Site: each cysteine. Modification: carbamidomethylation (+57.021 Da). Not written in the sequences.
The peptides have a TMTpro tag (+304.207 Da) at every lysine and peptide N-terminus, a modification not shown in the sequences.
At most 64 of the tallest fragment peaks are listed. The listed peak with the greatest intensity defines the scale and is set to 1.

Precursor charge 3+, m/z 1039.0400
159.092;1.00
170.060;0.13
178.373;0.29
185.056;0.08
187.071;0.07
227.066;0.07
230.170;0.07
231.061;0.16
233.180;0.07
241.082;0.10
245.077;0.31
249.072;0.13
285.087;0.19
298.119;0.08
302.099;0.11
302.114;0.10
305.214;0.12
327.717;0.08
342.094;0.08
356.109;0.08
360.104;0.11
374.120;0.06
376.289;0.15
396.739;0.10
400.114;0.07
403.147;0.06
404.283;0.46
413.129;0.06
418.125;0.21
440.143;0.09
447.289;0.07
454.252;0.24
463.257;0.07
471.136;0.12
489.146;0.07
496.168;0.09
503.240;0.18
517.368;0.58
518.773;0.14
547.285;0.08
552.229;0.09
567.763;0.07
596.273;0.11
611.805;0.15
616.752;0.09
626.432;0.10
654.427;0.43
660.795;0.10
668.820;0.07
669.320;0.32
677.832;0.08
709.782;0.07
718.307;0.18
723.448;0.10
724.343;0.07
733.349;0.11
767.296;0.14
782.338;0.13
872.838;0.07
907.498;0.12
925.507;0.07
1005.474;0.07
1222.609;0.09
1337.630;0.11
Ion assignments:
- 249.07: y2+ +DD
- 404.28: b1+ +V
- 517.37: b2+ +I
- 654.43: b3+ +H
- 327.72: b3++
- 552.23: b6++ +S(ph)S(ph)D
- 616.75: b7++ +E
- 709.78: b9++ +GE
- 767.30: b10++ +D
- 231.06: y2-H2O+
- 723.45: b4-H3PO4+
- 1005.47: b6-H3PO4+
- 503.24: b6-H3PO4++
- 567.76: b7-H3PO4++
- 596.27: b8-H3PO4++
- 660.80: b9-H3PO4++
- 718.31: b10-H3PO4++
- 782.34: b11-H3PO4++
- 872.84: b12-H2O++
- 376.29: a1+
- 626.43: a3+
- 187.07: int. EG
- 227.07: int. DE-H2O
- 245.08: int. DE
- 302.10: int. DEG
- 302.11: int. WD
- 342.09: int. EDD-H2O
- 356.11: int. EDE-H2O
- 360.10: int. EDD
- 374.12: int. EDE
- 403.15: int. TGED
- 489.15: int. DEED
- 159.09: imm. W
- 305.21: intact tag
Call: VIHS(ph)S(ph)DEGEDQTGEDEEDDEWDD
Confidence: confident, 99%
Mods: phosphorylation on S4 and phosphorylation on S5
Precursor mass error: -0.1 ppm
From protein: Actin nucleation-promoting factor WAS (Was, P70315)
Protein positions: 498-520
Organism: Mus musculus
Precursor neutral mass: 3114.098 Da

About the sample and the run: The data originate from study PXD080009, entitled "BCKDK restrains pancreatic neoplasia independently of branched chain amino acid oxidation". Sample origin: Mus musculus. Conditions of this sample: material: pancreas tissue; extract: phosphopeptide enrichment (Fe-NTA). Cleaved with trypsin. Precursors were fragmented using HCD; instrument: Orbitrap Fusion Lumos.